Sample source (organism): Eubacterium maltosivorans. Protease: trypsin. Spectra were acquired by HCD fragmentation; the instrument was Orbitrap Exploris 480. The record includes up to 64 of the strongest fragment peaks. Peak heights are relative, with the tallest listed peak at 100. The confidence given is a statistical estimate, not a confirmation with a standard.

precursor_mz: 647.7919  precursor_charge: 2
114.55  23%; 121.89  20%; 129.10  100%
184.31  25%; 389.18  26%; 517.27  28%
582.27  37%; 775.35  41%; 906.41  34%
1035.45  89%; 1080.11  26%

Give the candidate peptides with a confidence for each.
{"MKEMEEAAEAR": "almost certain"}

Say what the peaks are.
b3: 389.18
y5: 517.27
y10++: 582.27
y7: 775.35
y8: 906.41
y9: 1035.45